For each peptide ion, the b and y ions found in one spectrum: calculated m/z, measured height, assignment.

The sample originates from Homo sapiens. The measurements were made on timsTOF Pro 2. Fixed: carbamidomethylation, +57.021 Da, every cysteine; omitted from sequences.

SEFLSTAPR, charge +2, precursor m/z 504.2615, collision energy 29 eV
217.08   15% [b2]
343.21   22% [y3]
364.15   37% [b3]
444.26   28% [y4]
477.23   15% [b4]
531.29   100% [y5]
564.27   5% [b5]
644.37   28% [y6]
791.44   63% [y7]
920.48   5% [y8]

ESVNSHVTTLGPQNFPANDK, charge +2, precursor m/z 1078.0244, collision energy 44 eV
376.18   60% [y3]
430.19   76% [b4]
544.27   16% [y5]
654.28   17% [b6]
753.35   100% [b7]
1030.50   16% [y9]

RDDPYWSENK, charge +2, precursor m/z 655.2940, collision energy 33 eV
261.16   100% [y2]
387.16   74% [b3]
390.20   36% [y3]
477.23   72% [y4]
647.28   68% [b5]
663.31   36% [y5]
833.36   37% [b6]
920.39   11% [b7]
923.43   25% [y7]
1049.43   13% [b8]
1163.48   25% [b9]

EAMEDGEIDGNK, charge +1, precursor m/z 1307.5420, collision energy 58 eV
318.18   84% [y3]
433.20   27% [y4]
461.17   28% [b4]
546.29   60% [y5]
576.20   24% [b5]
633.22   11% [b6]
675.33   37% [y6]
732.35   100% [y7]
762.26   53% [b7]
847.38   23% [y8]
875.35   52% [b8]
976.42   28% [y9]
990.37   47% [b9]
1107.46   51% [y10]
1161.44   12% [b11]
1178.50   11% [y11]

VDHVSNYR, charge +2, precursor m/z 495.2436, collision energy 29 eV
338.18   29% [y2]
352.16   36% [b3]
451.23   8% [b4]
452.23   23% [y3]
539.26   100% [y4]
638.33   74% [y5]
652.30   7% [b6]
775.38   12% [y6]
815.37   4% [b7]
890.41   26% [y7]

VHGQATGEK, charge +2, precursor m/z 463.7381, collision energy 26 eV
237.13   49% [b2]
434.22   54% [y4]
690.34   100% [y7]
780.36   46% [b8]
827.40   31% [y8]

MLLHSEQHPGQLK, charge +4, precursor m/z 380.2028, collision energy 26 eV
260.20   35% [y2]
271.67   45% [y5(2+)]
340.20   19% [y6(2+)]
358.22   32% [b3]
445.28   41% [y4]
512.26   24% [y9(2+)]
542.33   100% [y5]
580.79   36% [y10(2+)]
582.31   22% [b5]
679.39   15% [y6]
711.35   14% [b6]
1023.52   7% [y9]